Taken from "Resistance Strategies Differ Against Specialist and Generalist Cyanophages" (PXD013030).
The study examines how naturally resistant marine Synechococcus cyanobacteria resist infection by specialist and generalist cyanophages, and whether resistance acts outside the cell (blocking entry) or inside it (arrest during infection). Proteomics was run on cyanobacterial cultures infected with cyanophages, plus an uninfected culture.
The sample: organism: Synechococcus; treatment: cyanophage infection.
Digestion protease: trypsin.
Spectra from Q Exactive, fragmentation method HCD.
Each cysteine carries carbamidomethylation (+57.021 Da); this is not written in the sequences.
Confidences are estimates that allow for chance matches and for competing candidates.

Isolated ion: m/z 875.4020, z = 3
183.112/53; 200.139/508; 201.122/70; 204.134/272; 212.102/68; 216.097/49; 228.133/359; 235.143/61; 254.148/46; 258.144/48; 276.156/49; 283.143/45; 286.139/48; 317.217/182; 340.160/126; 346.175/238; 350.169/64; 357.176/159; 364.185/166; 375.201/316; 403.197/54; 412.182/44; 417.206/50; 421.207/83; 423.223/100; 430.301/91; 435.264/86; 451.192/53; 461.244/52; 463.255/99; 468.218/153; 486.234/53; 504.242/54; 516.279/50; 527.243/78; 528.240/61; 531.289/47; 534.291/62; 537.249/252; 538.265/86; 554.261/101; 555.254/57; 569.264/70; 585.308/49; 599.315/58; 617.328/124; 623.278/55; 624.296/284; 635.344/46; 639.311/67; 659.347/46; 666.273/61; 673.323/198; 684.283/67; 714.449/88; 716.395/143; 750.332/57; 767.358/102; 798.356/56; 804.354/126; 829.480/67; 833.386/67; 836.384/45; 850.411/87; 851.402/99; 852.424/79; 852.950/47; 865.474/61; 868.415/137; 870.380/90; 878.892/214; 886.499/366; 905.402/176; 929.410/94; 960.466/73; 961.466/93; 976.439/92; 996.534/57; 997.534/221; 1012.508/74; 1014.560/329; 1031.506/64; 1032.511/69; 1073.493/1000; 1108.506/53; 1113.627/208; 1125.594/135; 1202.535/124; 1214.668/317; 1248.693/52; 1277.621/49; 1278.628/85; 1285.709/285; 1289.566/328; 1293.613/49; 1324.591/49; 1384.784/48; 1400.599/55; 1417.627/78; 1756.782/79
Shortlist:
1. NIFYTGATPNQQSEPATSYMFEK: very high, 99%
Modifications: none
Intensity explained: 44%
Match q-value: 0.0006
Neutral mass: 2623.184 Da
Ion assignments:
200.139 a2
212.102 int. PN
216.097 int. QS
228.133 b2
258.144 y2-H2O
276.156 y2
340.160 int. PNQ
357.176 int. PATS
375.201 b3
412.182 int. FYT
423.223 y3
468.218 int. PNQQ
528.240 y9-H2O++
537.249 y9++
538.265 b4
554.261 y4
555.254 int. PNQQS
639.311 b5
804.354 y6
850.411 b8-H2O
868.415 b8
870.380 y15-NH3++
878.892 y15++
905.402 y7
929.410 y16++
976.439 y8
1073.493 y9
1202.535 y10
1289.566 y11
1400.599 y12-NH3
1417.627 y12
1756.782 y15